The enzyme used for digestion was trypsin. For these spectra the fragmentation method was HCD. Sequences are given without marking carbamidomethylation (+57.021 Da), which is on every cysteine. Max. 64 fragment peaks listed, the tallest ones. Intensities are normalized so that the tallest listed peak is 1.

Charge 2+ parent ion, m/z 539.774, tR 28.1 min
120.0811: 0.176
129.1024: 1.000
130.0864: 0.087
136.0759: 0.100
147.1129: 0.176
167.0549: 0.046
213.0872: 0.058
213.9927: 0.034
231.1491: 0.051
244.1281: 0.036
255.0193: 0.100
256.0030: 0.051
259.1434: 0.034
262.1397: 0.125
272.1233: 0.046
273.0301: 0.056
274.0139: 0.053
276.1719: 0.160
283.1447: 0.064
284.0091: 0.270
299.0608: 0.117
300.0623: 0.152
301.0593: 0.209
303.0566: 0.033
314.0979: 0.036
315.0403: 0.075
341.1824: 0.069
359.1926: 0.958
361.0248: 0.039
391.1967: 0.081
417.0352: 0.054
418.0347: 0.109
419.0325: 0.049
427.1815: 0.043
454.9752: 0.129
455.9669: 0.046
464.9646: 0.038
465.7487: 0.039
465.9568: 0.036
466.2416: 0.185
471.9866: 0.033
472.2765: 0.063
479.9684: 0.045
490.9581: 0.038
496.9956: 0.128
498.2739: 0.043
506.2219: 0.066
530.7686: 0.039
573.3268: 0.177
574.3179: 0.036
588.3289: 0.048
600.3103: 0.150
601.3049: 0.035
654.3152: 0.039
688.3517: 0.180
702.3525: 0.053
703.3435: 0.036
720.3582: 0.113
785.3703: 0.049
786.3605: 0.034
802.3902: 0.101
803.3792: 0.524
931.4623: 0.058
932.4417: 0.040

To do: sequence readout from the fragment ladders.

The precursor sits at m/z 539.774 with charge 2+, so the neutral mass is 1077.533 Da.

The y series is read from the C-terminus and starts from water plus a proton (19.018):
y1 147.1129: +128.0951 = K
y2 262.1397: +115.0268 = D
y3 359.1926: +97.0529 = P
y4 472.2765: +113.0839 = L/I
y5 573.3268: +101.0503 = T
y6 688.3517: +115.0249 = perhaps D
y7 803.3792: +115.0275 = D
y8 931.4623: +128.0831 = K
Whole peptide (MH+) minus the last y ion: 147.08 = F

b series, read from the N-terminus, starting from a proton (1.007):
b2 276.1719: +275.1646 = perhaps F + K (order unknown)
b3 391.1967: +115.0248 = D
b4 506.2219: +115.0252 = perhaps D
b6 720.3582: +214.1363 = perhaps L/I + T (order unknown)
b8 932.4417: +212.0835 = perhaps D + P (order unknown)
Step from the final b ion to the whole peptide (MH+ - H2O): 128.09 = K

The steps fix FKD(115.0252 Da)TLPDK, where a mass stands for residues that they leave open. Read L as L or I.

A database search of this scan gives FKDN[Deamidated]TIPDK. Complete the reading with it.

115.0252: N[Deamidated], 115.027 by calculation
The whole peptide comes to 1077.534 Da, against 1077.533 measured.

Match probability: 99%
Fragment matches: 120.0811 imm(F), 129.1024 y1-H2O, 130.0864 y1-NH3, 147.1129 y1, 213.0872 internal-PD, 244.1281 y2-H2O, 259.1434 b2-NH3, 262.1397 y2, 276.1719 b2, 341.1824 y3-H2O, 359.1926 y3, 391.1967 b3, 466.2416 y8²⁺, 472.2765 y4, 506.2219 b4, 530.7686 precursor-H2O²⁺, 573.3268 y5, 688.3517 y6, 702.3525 b6-H2O, 720.3582 b6, 785.3703 y7-H2O, 786.3605 y7-NH3, 803.3792 y7, 931.4623 y8, 932.4417 b8